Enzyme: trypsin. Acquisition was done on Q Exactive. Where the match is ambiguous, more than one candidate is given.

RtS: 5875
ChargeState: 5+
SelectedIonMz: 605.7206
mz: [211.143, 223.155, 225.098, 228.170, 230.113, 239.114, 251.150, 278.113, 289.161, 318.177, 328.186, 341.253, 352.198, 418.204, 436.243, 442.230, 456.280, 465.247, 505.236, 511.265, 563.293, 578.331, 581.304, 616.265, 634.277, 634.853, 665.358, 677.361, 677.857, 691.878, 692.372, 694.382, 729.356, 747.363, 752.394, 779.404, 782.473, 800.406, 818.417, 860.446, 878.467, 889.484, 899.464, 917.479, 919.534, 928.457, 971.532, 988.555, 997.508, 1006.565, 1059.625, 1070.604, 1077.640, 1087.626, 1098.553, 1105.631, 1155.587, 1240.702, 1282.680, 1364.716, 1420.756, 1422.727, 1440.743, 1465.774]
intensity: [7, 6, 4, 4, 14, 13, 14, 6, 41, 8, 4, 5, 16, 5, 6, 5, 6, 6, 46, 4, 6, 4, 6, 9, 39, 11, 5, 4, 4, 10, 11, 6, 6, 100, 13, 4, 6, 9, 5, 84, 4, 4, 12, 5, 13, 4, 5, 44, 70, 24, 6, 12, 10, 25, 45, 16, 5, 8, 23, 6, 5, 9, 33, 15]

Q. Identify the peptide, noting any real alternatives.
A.
#1 KVIDVNLHSVYNTTSAALTHLLESEGGR | 99%

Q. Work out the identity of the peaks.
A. 747.363 y(7), 860.446 y(8), 997.508 y(9), 505.236 y(5), 1098.553 y(10), 988.555 b(9)-H2O, 289.161 y(3), 634.277 y(6), 1440.743 y(14), 1087.626 b(10)-H2O, 1006.565 b(9), 1282.680 y(12), 1105.631 b(10), 352.198 int(LTH), 1465.774 b(13)-H2O, 230.113 int(SAA), 251.150 int(LH), 919.534 b(8), 239.114 int(TH), 634.853 b(11) 2+, 1077.640 a(10), 691.878 b(12) 2+, 616.265 y(6)-H2O, 1422.727 y(14)-H2O, 211.143 b(2)-NH3, 223.155 int(LH-CO), 278.113 int(YN), 729.356 y(7)-H2O, 782.473 b(7), 456.280 b(4), 418.204 y(4), 442.230 int(IDVN), 341.253 b(3), 228.170 b(2), 328.186 int(VID), 677.361 y(13) 2+, 677.857 y(13) 2+ isotope, 225.098 int(HS)

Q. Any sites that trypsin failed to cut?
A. It contains 1, located after K1.

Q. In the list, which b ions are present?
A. b2, b3, b4, b7, b8, b9, b10, b11 and b12.